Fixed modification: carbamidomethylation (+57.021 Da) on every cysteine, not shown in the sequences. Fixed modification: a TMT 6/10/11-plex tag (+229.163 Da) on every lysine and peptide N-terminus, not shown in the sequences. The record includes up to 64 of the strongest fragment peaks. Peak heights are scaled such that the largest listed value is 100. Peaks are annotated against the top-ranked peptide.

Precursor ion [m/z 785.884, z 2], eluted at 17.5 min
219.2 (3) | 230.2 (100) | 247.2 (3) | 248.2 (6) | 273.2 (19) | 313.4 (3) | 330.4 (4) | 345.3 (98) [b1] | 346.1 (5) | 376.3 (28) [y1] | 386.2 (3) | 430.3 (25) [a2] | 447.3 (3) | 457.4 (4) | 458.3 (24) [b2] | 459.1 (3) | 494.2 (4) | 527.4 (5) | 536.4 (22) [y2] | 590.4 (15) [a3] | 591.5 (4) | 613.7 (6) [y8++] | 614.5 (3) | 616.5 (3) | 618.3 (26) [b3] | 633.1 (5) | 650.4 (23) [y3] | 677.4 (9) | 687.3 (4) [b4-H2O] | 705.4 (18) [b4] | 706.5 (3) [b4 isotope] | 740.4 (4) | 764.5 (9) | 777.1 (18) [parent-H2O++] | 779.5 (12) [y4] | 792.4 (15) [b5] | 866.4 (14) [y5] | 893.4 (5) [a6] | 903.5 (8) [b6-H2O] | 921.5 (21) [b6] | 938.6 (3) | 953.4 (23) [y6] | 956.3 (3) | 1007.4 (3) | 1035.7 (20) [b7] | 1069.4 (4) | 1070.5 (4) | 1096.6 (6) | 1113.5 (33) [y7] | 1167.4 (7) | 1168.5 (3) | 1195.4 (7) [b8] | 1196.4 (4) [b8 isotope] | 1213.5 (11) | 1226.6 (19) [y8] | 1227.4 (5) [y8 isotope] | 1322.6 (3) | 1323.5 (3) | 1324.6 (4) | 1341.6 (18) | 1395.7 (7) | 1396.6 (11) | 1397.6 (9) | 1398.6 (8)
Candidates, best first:
1) DICSSENCK: 99%
Modifications: only the fixed ones
Calculated mass: 1569.7533 Da
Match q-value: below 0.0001

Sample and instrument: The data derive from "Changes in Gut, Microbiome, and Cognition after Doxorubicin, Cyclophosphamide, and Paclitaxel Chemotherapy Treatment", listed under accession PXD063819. The sample derives from Mus musculus. Digest: trypsin. Measurements were performed with Orbitrap Eclipse as the instrument. Fragment masses are of low resolution, good to about 0.5 m/z.